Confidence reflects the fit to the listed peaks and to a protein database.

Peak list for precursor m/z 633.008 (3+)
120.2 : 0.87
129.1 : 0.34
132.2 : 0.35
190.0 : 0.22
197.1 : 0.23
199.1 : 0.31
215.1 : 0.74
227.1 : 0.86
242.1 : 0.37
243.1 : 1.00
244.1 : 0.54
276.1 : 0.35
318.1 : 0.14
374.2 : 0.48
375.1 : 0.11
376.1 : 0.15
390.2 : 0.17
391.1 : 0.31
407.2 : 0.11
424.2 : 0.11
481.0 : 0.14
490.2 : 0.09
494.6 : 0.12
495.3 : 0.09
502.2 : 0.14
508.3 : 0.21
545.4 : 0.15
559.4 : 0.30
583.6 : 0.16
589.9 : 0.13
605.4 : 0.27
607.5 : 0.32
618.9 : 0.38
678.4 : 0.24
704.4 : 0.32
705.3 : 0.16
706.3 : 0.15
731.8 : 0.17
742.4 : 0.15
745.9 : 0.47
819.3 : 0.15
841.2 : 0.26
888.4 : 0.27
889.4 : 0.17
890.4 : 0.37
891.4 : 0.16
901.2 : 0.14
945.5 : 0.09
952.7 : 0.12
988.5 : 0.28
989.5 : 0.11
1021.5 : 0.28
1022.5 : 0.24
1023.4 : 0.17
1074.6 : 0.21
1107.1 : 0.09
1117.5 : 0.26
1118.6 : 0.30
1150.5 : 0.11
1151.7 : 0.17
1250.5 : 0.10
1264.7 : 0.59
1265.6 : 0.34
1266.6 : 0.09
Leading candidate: KLTGKDVVFEFPEFQL (secure, 99%)
Modifications: none | Chemical formula: C91H137N19O25 | Intensity explained: 27% | Cleavages seen: 7 of 15 | Neutral mass: 1896.002 Da
Marked peaks: 120.2 is immonium F; 132.2 is y1; 242.1 is b2; 390.2 is y3-NH3; 407.2 is y3; 559.4 is b10(2+); 742.4 is b7; 745.9 is b13(2+); 819.3 is b14(2+) or y14-H2O(2+); 988.5 is b9; 989.5 is b9+i; 1117.5 is b10; 1264.7 is b11; 1265.6 is b11+i

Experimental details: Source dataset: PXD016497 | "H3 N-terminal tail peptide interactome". Sample origin: Xenopus laevis. Protease used: trypsin. Acquisition details: instrument Orbitrap Fusion, fragmentation HCD. Fragment masses are of low resolution, good to about 0.5 m/z.